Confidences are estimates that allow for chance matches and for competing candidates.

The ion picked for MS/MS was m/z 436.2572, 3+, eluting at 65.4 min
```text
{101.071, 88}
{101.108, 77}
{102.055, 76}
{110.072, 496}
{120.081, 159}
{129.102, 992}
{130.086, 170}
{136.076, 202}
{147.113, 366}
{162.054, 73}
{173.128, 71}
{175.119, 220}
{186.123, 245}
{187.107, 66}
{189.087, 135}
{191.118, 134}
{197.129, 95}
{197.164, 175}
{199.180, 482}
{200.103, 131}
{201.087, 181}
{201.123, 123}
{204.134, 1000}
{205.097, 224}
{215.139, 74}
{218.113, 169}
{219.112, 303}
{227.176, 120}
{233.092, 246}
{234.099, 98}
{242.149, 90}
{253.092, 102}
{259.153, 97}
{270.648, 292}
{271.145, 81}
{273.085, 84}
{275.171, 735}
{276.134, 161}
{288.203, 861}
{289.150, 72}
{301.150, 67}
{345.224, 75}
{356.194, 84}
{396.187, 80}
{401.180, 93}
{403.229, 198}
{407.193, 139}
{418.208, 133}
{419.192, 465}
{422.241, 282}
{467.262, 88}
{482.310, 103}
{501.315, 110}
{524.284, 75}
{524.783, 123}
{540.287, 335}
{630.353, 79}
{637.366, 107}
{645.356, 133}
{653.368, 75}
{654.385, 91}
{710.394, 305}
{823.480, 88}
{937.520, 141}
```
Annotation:
175.119,y1
288.203,y2
403.229,y3
540.287,y4
270.648,y4^2
653.368,y5
710.394,y6
823.480,y7
937.520,y8
524.284,y9-18^2
524.783,y9-17^2
467.262,b4-17
637.366,b6-17
101.108,a1
356.194,int. IQN
101.071,Q immonium
110.072,H immonium
Putative peptide: KIQNLGIHDIR, 99%
Mass error: -1.5 ppm
Bond coverage: 8 of 10
Protein: Epsin-5 (ENT5, Q03769)
Residues: 7-17
Protein's organism: Saccharomyces cerevisiae
Precursor neutral mass: 1305.750 Da

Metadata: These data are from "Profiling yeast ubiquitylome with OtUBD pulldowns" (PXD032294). The biological material was derived from Saccharomyces cerevisiae. The sample: material: whole cell lysate, affinity pulldown eluate; medium: YPD; time: mid-exponential phase. Peptides were generated by digestion with trypsin. Measurements were performed with Q Exactive as the instrument.